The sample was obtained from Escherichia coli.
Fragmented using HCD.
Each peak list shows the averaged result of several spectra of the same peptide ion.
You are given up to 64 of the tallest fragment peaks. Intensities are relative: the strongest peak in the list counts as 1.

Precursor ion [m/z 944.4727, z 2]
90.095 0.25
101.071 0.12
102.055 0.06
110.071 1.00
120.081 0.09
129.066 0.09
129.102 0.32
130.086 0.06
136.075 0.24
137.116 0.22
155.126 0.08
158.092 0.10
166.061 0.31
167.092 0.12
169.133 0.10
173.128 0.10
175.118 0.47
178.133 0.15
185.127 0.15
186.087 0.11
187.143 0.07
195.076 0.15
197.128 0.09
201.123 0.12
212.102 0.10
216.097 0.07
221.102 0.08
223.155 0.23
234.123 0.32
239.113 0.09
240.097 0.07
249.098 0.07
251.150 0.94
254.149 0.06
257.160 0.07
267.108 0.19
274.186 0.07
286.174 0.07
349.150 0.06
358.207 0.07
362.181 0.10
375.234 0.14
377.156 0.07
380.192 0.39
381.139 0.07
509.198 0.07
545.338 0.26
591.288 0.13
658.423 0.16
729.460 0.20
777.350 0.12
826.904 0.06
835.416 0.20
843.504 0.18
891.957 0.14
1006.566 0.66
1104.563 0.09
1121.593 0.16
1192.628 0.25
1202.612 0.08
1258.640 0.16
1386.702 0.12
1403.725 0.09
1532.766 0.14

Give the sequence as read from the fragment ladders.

The precursor ion (m/z 944.4727, charge 2+) has a neutral mass of 1886.931 Da.

y ions: C-terminus first, starting mass water plus a proton (19.018):
y1 175.118: +156.100 = R
y2 274.186: +99.068 = V
y3 375.234: +101.048 = T
y5 545.338: +170.104 = a gap that may be A + V, or G + L/I (this step gives no order)
y6 658.423: +113.085 = L/I
y7 729.460: +71.037 = A
y8 843.504: +114.044 = N
y9 1006.566: +163.062 = Y
y10 1121.593: +115.027 = D
y11 1192.628: +71.035 = A
Interval from the last y ion to the full peptide (MH+): 695.31 = a gap that this step does not resolve

b series, N-terminal residue first, counted from a proton (1.007):
b2 251.150: +250.143 = a gap that may be H + L/I (this step gives no order)
b3 380.192: +129.042 = E

Given the precursor mass, the b ion at 380.192 and the y ion at 1192.628 break bonds that are 316.13 apart: a gap that this step does not resolve

These singly charged ions give only part of the sequence: <gap 250.143>E<gap 316.13>ADYNAL<gap 170.104>TVR. L is written for L/I.

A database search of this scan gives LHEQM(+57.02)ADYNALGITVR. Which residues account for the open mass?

LH weighs 250.143, for the gap of 250.143.
QM(+57.02) weighs 316.121, for the gap of 316.13.
GI weighs 170.106, for the gap of 170.104.
Its calculated mass is 1886.931 Da, and the precursor gives 1886.931.

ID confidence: almost certain, 99%
What each peak is:
101.071	immonium Q
102.055	immonium E
110.071	immonium H
136.075	immonium Y
158.092	y1-NH3
173.128	int. TV-CO
175.118	y1
185.127	int. AL
186.087	int. NA
201.123	int. TV
223.155	a2
239.113	int. HE-CO
249.098	int. HE-H2O
251.150	b2
257.160	y2-NH3
267.108	int. HE
274.186	y2
349.150	int. YNA
358.207	y3-NH3
362.181	b3-H2O
375.234	y3
380.192	b3
545.338	y5
658.423	y6
729.460	y7
843.504	y8
1006.566	y9
1104.563	y10-NH3
1121.593	y10
1192.628	y11